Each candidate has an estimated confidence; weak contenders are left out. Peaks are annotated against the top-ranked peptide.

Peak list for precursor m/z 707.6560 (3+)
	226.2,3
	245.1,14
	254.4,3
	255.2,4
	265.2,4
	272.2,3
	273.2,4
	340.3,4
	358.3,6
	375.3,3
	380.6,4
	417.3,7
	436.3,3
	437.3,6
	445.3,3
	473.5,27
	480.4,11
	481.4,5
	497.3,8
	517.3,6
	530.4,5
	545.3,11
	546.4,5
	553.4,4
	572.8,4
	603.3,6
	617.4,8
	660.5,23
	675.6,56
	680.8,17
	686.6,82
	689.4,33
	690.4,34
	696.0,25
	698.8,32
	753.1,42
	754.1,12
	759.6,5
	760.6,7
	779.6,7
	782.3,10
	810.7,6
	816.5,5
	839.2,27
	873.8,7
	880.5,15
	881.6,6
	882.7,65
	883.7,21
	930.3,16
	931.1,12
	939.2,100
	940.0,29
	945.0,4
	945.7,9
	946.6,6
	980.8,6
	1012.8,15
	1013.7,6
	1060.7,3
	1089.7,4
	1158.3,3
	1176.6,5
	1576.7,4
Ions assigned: 939.2 (y18(2+)), 882.7 (y17(2+)), 675.6 (y19(3+)), 753.1 (y14(2+)), 839.2 (y16(2+)), 473.5 (y8(2+)), 660.5 (y5 or y12(2+)), 930.3 (y18-H2O(2+) or y18-NH3(2+)), 1012.8 (y19(2+)), 245.1 (b2), 545.3 (y4), 945.7 (y8), 617.4 (b6 or b13(2+)), 417.3 (y3), 358.3 (b3), 810.7 (y15(2+)), 946.6 (y8 13C), 759.6 (y6), 546.4 (y4 13C), 1176.6 (b12), 1576.7 (b16), 340.3 (b3-H2O), 273.2 (y4(2+)), 380.6 (y6(2+)), 445.3 (b4), 1060.7 (y9)
Candidates, best first:
#1 PM[+15.9949]ISGDGQGTTDGEVDKNQR, probability 98%
Molecular formula: C83H137N27O36S
Monoisotopic mass: 2119.9440 Da
Precursor error: +1.0 ppm
Precursor neutral mass: 2119.946 Da
Termini: one end was not made by the enzyme
Order taken from the database: G7-T11, G13-E14, V15-D16, N18-R20

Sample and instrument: Species: Arabidopsis thaliana. Digest: trypsin. Run on LTQ Orbitrap Velos. Expect fragment mass errors of up to 0.5 m/z.